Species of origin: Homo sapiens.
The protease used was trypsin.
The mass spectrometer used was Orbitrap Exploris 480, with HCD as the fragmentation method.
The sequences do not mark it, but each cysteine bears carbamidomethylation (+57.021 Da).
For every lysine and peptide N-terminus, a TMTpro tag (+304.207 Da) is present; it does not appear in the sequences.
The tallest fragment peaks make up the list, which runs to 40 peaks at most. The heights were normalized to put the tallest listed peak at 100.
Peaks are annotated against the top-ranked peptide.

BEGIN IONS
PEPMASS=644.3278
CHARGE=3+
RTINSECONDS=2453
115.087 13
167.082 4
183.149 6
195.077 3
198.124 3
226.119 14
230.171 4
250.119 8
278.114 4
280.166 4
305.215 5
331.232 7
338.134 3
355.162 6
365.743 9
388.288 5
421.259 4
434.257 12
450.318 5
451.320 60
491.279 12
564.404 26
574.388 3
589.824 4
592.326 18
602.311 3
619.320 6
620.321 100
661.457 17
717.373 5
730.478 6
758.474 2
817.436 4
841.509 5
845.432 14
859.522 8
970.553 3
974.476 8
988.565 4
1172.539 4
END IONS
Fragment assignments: b3 at 620.321; y1 at 451.320; y2 at 564.404; a3 at 592.326; y3 at 661.457; b5 at 845.432; internal PQ at 226.119; b2 at 491.279; b1 at 434.257; y4-H3PO4 2+ at 365.743; b6 at 974.476; y5-H3PO4 at 859.522; y3 2+ at 331.232; y4-H3PO4 at 730.478; internal EPQ at 355.162; cleaved tag at 305.215; b4 at 717.373; b8-H3PO4 at 1172.539; a5 at 817.436; y6-H3PO4 at 988.565; b3-H2O at 602.311; internal PQ-CO at 198.124
Assignment: EGEPQEES(ph)PLK [very strong]
Monoisotopic mass: 1929.9582 Da | Intensity explained: 80% | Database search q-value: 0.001 | Termini: one end was not made by the enzyme